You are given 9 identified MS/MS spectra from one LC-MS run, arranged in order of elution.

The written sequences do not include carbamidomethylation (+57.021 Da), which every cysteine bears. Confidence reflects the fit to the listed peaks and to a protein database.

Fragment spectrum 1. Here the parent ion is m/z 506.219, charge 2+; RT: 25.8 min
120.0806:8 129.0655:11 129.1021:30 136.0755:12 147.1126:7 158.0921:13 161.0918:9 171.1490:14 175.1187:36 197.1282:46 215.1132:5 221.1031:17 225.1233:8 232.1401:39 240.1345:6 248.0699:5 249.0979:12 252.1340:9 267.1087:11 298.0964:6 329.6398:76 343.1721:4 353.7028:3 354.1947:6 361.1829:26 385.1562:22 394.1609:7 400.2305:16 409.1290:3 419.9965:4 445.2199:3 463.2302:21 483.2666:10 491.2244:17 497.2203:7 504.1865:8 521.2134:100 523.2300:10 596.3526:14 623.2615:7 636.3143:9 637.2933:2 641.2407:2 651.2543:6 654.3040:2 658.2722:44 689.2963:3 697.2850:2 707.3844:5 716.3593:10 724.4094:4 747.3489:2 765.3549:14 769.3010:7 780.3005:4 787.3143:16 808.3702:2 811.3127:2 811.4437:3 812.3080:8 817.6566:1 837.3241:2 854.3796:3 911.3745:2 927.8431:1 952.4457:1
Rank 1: (pyro)-QIEHCEGR
Assignment confidence: high
Neutral mass: 1010.423 Da
Fragment annotation:
y1-NH3: 158.0921
y1: 175.1187
a2: 197.1282
y2-NH3: 215.1132
b2: 225.1233
y2: 232.1401
int EH-H2O: 249.0979
int EH: 267.1087
int HC: 298.0964
y5 2+: 329.6398
y3-H2O: 343.1721
y3: 361.1829
y6-H2O 2+: 385.1562
y6 2+: 394.1609
a4: 463.2302
b4: 491.2244
y4-NH3: 504.1865
y4: 521.2134
a5: 623.2615
y5-NH3: 641.2407
b5: 651.2543
y5: 658.2722
y6-H2O: 769.3010
b6: 780.3005
y6: 787.3143
b7: 837.3241

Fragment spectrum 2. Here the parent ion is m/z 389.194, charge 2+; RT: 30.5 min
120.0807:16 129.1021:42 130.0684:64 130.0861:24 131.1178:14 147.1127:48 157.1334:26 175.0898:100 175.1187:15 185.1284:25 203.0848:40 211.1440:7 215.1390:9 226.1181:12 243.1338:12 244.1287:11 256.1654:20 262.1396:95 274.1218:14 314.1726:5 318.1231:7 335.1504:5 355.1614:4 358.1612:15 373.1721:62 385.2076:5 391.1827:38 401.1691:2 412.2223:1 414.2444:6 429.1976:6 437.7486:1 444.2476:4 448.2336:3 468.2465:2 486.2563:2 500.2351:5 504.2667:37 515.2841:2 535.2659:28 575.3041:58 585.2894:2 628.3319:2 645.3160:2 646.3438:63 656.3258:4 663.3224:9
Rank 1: MAALEDK
Assignment confidence: high
Neutral mass: 776.373 Da
Fragment annotation:
y1-H2O: 129.1021
y1-NH3: 130.0861
y1: 147.1127
int AL-CO: 157.1334
a2: 175.0898
int AL: 185.1284
b2: 203.0848
int LE-CO: 215.1390
int LE: 243.1338
y2-H2O: 244.1287
int AAL: 256.1654
y2: 262.1396
b3: 274.1218
int ALE: 314.1726
int LED: 358.1612
y3-H2O: 373.1721
int AALE: 385.2076
y3: 391.1827
int ALED: 429.1976
y4-H2O: 486.2563
y4: 504.2667
y5: 575.3041
y6-H2O: 628.3319
y6: 646.3438

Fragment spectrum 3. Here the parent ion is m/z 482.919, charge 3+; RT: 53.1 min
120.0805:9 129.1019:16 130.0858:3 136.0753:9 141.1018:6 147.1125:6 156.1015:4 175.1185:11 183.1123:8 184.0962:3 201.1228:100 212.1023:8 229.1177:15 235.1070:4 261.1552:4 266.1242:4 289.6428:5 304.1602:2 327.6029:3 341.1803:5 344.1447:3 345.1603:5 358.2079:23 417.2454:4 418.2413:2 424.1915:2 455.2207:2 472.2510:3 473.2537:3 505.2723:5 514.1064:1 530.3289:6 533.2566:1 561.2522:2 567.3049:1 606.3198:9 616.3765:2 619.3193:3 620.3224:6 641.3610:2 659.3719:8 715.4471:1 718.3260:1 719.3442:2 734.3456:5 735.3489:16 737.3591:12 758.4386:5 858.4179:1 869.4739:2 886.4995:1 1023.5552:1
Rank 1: GTHQHQVELIER
Assignment confidence: fairly high
Neutral mass: 1445.735 Da
Fragment annotation:
y1: 175.1185
y2: 304.1602
b6 2+: 345.1603
y3: 417.2454
b4: 424.1915
y4: 530.3289
a5: 533.2566
b5: 561.2522
y9-H2O 2+: 567.3049
y5-H2O: 641.3610
y5: 659.3719
y6: 758.4386
y7-NH3: 869.4739
y7: 886.4995
y8: 1023.5552
Likely interfering peptide: DLDFNPNK/2 at m/z 481.73, with y1 147.1125, b2 229.1177, y2 261.1552, b3 344.1447, y3 358.2079, y4 472.2510, y5 619.3193, y6 734.3456

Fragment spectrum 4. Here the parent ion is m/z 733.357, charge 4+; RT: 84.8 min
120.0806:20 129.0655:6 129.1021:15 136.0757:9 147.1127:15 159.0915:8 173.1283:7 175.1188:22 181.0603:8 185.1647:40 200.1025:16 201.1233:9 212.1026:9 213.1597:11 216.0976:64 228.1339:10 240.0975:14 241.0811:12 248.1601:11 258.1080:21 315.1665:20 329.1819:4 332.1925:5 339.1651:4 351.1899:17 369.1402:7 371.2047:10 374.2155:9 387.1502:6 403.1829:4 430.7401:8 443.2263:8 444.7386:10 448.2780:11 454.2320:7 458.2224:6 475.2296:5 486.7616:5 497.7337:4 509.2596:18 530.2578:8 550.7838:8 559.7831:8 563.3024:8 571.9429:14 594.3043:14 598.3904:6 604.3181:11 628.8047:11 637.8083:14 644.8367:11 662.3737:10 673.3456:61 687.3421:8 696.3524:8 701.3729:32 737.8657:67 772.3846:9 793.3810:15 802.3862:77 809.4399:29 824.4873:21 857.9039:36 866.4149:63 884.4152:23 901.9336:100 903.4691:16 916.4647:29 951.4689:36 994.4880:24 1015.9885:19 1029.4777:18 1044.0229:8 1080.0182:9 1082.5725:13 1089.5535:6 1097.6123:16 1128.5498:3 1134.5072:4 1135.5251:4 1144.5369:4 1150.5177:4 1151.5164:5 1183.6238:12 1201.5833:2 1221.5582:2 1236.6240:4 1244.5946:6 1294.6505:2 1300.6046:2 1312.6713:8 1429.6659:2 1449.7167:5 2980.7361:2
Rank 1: SQVQSLEQEVAQEEGTSQALREEAQR
Assignment confidence: high
Neutral mass: 2929.399 Da
Fragment annotation:
int SL-CO: 173.1283
y1: 175.1188
int AQ: 200.1025
int SL: 201.1233
b2: 216.0976
int QV: 228.1339
int EQ-H2O: 240.0975
int EQ: 258.1080
b3: 315.1665
int QSL: 329.1819
int EQE-H2O: 369.1402
y3: 374.2155
int EQE: 387.1502
b4: 443.2263
int QSLE: 458.2224
y8 2+: 486.7616
b5: 530.2578
y10 2+: 594.3043
y11 2+: 644.8367
y12 2+: 673.3456
y13 2+: 737.8657
b7: 772.3846
y14-H2O 2+: 793.3810
y14 2+: 802.3862
y15-NH3 2+: 857.9039
y15 2+: 866.4149
y16 2+: 901.9336
y17 2+: 951.4689
y18 2+: 1015.9885
b9: 1029.4777
y19 2+: 1080.0182
y9-H2O: 1082.5725
b10: 1128.5498
y20-H2O 2+: 1135.5251
y20 2+: 1144.5369
y22 2+: 1244.5946
Likely interfering peptide: LVSNHSLHETSSVFVDSLTK/3 at m/z 734.05, with y1 147.1127, b2 213.1597, y2 248.1601, y4 448.2780, y5 563.3024, y6 662.3737, y7 809.4399, y11 1183.6238, y13 1449.7167

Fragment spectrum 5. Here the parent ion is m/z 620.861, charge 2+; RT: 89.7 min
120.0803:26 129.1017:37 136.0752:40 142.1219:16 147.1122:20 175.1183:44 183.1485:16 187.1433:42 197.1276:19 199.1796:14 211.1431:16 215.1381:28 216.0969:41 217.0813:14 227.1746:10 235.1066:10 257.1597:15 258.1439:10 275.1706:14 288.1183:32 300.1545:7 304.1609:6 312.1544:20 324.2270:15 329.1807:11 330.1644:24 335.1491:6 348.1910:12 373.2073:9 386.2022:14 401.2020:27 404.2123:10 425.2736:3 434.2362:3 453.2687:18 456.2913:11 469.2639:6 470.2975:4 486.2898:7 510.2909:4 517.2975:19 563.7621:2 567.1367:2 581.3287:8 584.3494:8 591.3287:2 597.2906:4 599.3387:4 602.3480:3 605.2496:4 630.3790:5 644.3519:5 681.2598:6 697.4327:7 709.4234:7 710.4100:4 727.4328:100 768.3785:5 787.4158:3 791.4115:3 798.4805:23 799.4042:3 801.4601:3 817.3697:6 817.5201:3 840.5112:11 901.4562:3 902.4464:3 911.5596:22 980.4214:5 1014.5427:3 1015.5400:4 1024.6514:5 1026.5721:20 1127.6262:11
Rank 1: LIINANAVAWR
Assignment confidence: fairly high
Neutral mass: 1239.707 Da
Fragment annotation:
y1: 175.1183
a2: 199.1796
b2: 227.1746
b7: 710.4100
y7: 787.4158
y8: 901.4562
y9: 1014.5427
y9 iso1: 1015.5400
y10: 1127.6262

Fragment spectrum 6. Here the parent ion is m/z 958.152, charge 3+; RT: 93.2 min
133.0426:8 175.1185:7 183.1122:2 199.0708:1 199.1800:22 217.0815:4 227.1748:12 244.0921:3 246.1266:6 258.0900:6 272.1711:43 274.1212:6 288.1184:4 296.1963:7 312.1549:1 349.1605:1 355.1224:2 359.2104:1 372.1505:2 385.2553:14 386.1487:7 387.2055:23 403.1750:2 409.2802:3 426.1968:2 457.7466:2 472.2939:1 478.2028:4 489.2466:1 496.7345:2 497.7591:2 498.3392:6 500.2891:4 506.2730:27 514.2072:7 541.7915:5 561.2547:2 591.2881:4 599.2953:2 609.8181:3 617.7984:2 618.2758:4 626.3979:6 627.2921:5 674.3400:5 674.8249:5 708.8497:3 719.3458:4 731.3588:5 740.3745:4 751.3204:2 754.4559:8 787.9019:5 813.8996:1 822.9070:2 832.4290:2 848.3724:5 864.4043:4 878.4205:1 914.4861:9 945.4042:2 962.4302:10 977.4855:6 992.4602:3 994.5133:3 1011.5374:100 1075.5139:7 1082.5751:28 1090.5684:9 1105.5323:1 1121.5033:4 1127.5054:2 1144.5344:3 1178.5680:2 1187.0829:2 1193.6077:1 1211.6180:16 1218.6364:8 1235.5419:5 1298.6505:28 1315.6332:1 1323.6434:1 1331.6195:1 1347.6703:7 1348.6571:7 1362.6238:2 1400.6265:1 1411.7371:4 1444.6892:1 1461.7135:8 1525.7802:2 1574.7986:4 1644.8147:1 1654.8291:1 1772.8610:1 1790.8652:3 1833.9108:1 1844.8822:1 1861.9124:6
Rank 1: IICLPNHELQENLSEAPCQQLLPR
Assignment confidence: high
Neutral mass: 2871.434 Da
Fragment annotation:
C(cam) immonium: 133.0426
y1: 175.1185
int SE-H2O: 199.0708
a2: 199.1800
int SE: 217.0815
b2: 227.1748
int EN: 244.0921
int IC-CO: 246.1266
int PC: 258.0900
y2: 272.1711
int IC: 274.1212
int SEA: 288.1184
int PNH: 349.1605
a3: 359.2104
int QEN: 372.1505
y3: 385.2553
int PCQ: 386.1487
b3: 387.2055
y7 2+: 457.7466
a4: 472.2939
int PNHE: 478.2028
b8 2+: 489.2466
y8-NH3 2+: 497.7591
y4: 498.3392
b4: 500.2891
y8 2+: 506.2730
int PCQQ: 514.2072
y9 2+: 541.7915
int PNHEL: 591.2881
b10 2+: 609.8181
y5: 626.3979
int PCQQL: 627.2921
b11 2+: 674.3400
int PNHELQ: 719.3458
b12 2+: 731.3588
int PCQQLL: 740.3745
y6: 754.4559
b13 2+: 787.9019
b14-NH3 2+: 822.9070
y7: 914.4861
b8: 977.4855
y8-NH3: 994.5133
y8: 1011.5374
y9: 1082.5751
b9: 1090.5684
y20-NH3 2+: 1178.5680
y20 2+: 1187.0829
y10-H2O: 1193.6077
y10: 1211.6180
b10: 1218.6364
y11: 1298.6505
y22 2+: 1323.6434
b11: 1347.6703
y12: 1411.7371
b12-NH3: 1444.6892
b12: 1461.7135
y13: 1525.7802
b13: 1574.7986
b14-NH3: 1644.8147
y14: 1654.8291
b15-H2O: 1772.8610
b15: 1790.8652
a16: 1833.9108
b16-NH3: 1844.8822
b16: 1861.9124

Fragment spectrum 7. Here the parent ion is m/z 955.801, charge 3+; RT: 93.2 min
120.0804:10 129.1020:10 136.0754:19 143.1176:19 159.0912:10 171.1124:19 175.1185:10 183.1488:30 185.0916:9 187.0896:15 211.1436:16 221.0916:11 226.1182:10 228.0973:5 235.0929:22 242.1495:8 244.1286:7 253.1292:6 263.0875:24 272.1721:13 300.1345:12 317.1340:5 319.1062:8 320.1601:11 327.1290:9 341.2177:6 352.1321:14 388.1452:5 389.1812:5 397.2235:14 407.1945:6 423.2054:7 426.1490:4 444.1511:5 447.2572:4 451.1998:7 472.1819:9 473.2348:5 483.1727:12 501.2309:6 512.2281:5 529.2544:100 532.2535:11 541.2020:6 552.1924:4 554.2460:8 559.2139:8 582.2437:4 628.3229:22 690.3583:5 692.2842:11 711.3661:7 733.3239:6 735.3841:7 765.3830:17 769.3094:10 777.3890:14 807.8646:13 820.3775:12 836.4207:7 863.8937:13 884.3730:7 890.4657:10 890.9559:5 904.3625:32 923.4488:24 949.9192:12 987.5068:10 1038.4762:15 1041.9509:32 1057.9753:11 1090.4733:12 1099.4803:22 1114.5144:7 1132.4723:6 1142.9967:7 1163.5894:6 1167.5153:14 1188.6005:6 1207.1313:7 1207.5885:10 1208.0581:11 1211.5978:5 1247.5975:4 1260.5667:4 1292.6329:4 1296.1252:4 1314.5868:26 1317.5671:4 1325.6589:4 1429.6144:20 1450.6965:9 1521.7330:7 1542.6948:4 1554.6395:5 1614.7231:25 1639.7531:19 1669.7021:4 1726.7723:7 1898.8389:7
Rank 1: GIAPIWISGENIPQEKDIPDCPCGAK
Assignment confidence: fairly high
Neutral mass: 2864.381 Da
Fragment annotation:
y1-H2O: 129.1020
a2: 143.1176
W immonium: 159.0912
b2: 171.1124
b3: 242.1495
y5: 532.2535
y6: 692.2842
y14 2+: 807.8646
y8: 904.3625
y19 2+: 1057.9753
y20 2+: 1114.5144
y10: 1132.4723
b22-NH3 2+: 1207.5885
y11: 1260.5667
b23 2+: 1296.1252
y14: 1614.7231
Likely interfering peptide: M(ox)MYGVSPWGDSPIDFEDSAHVPCPR/3 at m/z 956.08, with y1 175.1185, y2 272.1721, y4 529.2544, y5 628.3229, y6 765.3830, y7 836.4207, y8 923.4488, y9 1038.4762, y10 1167.5153, y11 1314.5868, y12 1429.6144, y13 1542.6948, y14 1639.7531, y15 1726.7723, y17 1898.8389

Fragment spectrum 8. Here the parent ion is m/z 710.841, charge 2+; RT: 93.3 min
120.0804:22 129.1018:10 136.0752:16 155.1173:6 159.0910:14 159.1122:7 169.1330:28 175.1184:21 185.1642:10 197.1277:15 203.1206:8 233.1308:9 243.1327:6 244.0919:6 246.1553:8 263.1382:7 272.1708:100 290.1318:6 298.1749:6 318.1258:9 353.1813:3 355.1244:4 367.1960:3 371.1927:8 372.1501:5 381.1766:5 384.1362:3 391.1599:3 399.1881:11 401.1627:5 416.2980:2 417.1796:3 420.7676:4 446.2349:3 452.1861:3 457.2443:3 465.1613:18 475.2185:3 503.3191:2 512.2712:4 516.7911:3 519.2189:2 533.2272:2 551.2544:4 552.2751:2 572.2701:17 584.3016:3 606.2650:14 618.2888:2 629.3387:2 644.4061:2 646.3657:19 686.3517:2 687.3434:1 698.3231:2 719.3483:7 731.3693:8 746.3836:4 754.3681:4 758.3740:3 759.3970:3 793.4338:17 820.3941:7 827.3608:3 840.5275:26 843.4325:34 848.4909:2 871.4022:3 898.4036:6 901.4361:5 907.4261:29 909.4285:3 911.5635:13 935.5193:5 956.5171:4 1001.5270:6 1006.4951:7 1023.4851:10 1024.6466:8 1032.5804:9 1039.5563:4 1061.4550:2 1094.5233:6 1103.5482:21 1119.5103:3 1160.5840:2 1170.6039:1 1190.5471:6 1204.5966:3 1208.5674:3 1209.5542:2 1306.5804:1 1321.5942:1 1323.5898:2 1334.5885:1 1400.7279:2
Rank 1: WMM(ox)IPPYVDPR
Assignment confidence: high
Neutral mass: 1419.667 Da
Fragment annotation:
Y immonium: 136.0752
W immonium: 159.0910
y1: 175.1184
y2: 272.1708
a2: 290.1318
b2: 318.1258
b3-CH4SO: 401.1627
int PPYV: 457.2443
b3: 465.1613
int PYVD: 475.2185
y9 2+: 552.2751
int PPYVD: 572.2701
y6: 746.3836
y7: 843.4325
y8: 956.5171
y9-CH4SO: 1039.5563
y9: 1103.5482
Likely interfering peptide: FSAEKPVIEVPSMTILDKK/3 at m/z 711.39, with y4 503.3191, b7 759.3970, y7 848.4909, y8 935.5193, b9 1001.5270

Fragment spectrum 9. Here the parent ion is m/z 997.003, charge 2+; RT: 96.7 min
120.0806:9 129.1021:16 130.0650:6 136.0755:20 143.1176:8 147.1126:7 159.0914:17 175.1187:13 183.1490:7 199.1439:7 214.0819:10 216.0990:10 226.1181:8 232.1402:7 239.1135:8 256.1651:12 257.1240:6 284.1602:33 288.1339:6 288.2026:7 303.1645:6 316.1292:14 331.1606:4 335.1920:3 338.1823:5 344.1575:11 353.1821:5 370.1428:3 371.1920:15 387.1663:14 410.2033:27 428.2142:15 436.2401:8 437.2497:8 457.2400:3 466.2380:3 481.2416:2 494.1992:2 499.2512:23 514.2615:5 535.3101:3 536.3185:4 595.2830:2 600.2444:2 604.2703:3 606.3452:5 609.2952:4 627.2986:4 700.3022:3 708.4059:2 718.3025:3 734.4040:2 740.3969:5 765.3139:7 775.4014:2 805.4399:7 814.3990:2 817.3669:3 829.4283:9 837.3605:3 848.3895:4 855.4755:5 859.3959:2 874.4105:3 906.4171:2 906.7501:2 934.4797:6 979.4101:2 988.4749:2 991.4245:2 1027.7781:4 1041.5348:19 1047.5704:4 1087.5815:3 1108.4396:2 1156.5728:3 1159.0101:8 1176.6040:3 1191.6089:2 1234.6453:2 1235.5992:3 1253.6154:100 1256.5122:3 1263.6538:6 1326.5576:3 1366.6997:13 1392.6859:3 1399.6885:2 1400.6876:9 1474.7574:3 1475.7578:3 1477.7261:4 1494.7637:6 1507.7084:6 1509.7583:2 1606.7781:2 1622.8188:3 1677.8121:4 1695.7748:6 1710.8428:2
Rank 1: (ac)-AGLSGAQIPDGEFTAVVYR
Assignment confidence: high
Neutral mass: 1991.991 Da
Fragment annotation:
F immonium: 120.0806
Y immonium: 136.0755
y1: 175.1187
int VV: 199.1439
int SGA: 216.0990
a3: 256.1651
int GAQ: 257.1240
b3: 284.1602
y2: 338.1823
int SGAQ: 344.1575
b4-H2O: 353.1821
b4: 371.1920
b5-H2O: 410.2033
b5: 428.2142
y3: 437.2497
b6-H2O: 481.2416
b6: 499.2512
y4: 536.3185
b7-H2O: 609.2952
y6: 708.4059
b8: 740.3969
y7: 855.4755
y9: 1041.5348
y10: 1156.5728
y11-H2O: 1235.5992
y11: 1253.6154
y12: 1366.6997
y13-NH3: 1477.7261
y13: 1494.7637
y15: 1622.8188

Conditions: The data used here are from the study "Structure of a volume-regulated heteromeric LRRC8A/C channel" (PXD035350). Species listed for the study: Homo sapiens and Mus musculus. Proteolysis was carried out with trypsin. Mass spectrometer: Orbitrap Exploris 480.